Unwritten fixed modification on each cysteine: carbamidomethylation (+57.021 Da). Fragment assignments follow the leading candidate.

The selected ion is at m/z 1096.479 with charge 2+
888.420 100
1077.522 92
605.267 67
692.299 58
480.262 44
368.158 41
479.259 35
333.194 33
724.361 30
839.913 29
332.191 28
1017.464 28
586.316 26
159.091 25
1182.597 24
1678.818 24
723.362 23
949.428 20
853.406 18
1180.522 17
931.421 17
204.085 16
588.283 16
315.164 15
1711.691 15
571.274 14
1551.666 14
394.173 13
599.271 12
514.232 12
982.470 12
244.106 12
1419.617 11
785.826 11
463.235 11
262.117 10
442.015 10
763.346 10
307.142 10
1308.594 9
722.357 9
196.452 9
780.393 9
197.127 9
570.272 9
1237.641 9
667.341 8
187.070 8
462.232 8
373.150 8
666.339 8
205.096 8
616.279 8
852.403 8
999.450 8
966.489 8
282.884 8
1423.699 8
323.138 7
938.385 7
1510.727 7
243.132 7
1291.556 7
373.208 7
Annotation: 205.096 (b2); 307.142 (y2); 368.158 (b3); 394.173 (y3); 463.235 (b4-18); 605.267 (y5); 692.299 (y6); 888.420 (y8); 999.450 (y9-18); 1017.464 (y9); 1180.522 (y10); 1291.556 (y11-17); 1419.617 (y12-17); 1551.666 (y13); 1711.691 (y14)
Interpretation: GFYICDQQYEPVSPNSCK
ID confidence: 0.99
Mods: only the fixed ones | Calculated monoisotopic mass: 2190.9350 Da | Bonds covered: 11 of 17 | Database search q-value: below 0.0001 | Protein: Bifunctional glutamate/proline--tRNA ligase (EPRS1, A0A671YUF6) | Residues: 681-698 | Organism: Sparus aurata | Neutral mass: 2190.943 Da | Order not fixed by the main ion series: G1-F2, D6-Q8, P11-V12, P14-N15, C17-K18

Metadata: Organism of origin: Sparus aurata. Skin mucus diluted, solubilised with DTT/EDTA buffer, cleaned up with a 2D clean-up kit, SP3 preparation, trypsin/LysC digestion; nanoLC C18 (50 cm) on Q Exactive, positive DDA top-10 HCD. Protease: trypsin. Spectra from Q Exactive.